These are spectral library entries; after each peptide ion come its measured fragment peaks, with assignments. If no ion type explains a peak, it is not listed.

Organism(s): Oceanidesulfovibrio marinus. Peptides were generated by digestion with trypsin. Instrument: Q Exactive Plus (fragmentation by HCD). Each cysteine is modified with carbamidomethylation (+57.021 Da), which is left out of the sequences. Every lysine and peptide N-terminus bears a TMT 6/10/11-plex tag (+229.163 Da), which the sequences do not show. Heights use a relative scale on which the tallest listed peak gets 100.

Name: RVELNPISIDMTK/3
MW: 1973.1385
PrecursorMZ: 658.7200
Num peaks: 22
230.1698 25 intact tag
298.1754 6 PIS internal
307.6945 6 b3++
316.1492 5 SID internal
376.2751 60 y1+
421.2579 45 b5++
461.2711 5 b6-NH3++
469.7841 100 b6++
477.3232 38 y2+
526.3262 55 b7++
560.8369 28 b8-H2O++
569.8422 45 b8++
608.3631 42 y3+
617.3801 11 b9-H2O++
626.3849 7 b9++
653.0487 11 precursor-NH3+++
683.8980 42 b10++
723.3893 51 y4+
824.4805 8 b5-NH3+
836.4744 20 y5+
841.5088 30 b5+
923.5072 60 y6+
ID confidence: 99%

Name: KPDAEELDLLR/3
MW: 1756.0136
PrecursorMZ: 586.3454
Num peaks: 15
112.0872 6 immonium R-NH3
158.0921 10 y1-NH3+
175.1187 100 y1+
230.1699 41 intact tag
294.2169 11 b1++
400.2567 36 b3++
401.2863 17 y3+
500.2953 4 b5++
564.8166 7 b6++
629.3967 2 y5+
678.8739 30 b8++
735.4143 6 b9++
941.4886 4 y8-NH3+
958.5189 8 y8+
1170.5994 6 y10+
ID confidence: 99%

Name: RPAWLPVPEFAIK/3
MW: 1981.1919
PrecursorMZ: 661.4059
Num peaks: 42
120.0809 10 immonium F
159.0913 3 immonium W
169.1334 10 PV-CO internal
191.1170 2 FA-CO internal
197.1283 4 PV internal
199.1074 23 PE-CO internal
219.1125 4 FA internal
227.1023 48 PE internal
230.1698 10 intact tag
277.6835 2 b3++
370.7226 9 b4++
374.1703 15 PEF internal
376.2748 63 y1+
386.2706 6 b1+
427.2654 35 b5++
445.2075 14 PEFA internal
458.2792 4 y6-H2O++
467.2834 39 y6++
475.7919 100 b6++
489.3591 43 y2+
525.3259 81 b7++
558.2925 3 PEFAI internal
560.3963 41 y3+
573.8530 5 b8++
638.3731 24 b9++
655.3967 2 precursor-H2O+++
707.4649 47 y4+
711.9078 7 b10++
712.4058 10 b10++ M+1
723.4133 4 b4-NH3+
740.4399 6 b4+
747.4274 10 b11++
818.4972 3 y5-H2O+
825.5297 9 a5+
836.5051 19 y5+
853.5248 17 b5+
933.5599 78 y6+
1021.6508 37 a7+
1032.6241 8 y7+
1049.6451 37 b7+
1129.6780 6 y8+
1275.7358 3 b9+
ID confidence: 99%

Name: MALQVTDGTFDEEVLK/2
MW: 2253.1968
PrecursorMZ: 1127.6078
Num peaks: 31
230.1698 83 intact tag
333.2151 16 a1+
361.2096 48 b1+
376.2749 100 y1+
404.2529 11 a2+
432.2470 64 b2+
489.3591 49 y2+
517.3366 9 a3+
545.3307 66 b3+
588.4282 26 y3+
645.3960 10 a4+
673.3892 82 b4+
717.4700 19 y4+
772.4581 59 b5+
846.5117 38 y5+
873.5072 19 b6+
961.5357 13 y6+
988.5321 76 b7+
1045.5543 8 b8+
1108.6058 14 y7+
1118.6138 29 a9+
1146.6036 12 b9+
1266.6758 60 y9+
1381.7024 14 y10+
1408.6995 22 b11+
1482.7540 34 y11+
1581.8202 16 y12+
1666.7844 10 b13+
1692.8632 9 y13-NH3+
1709.8752 10 y13+
1878.9359 10 b15+
ID confidence: 99%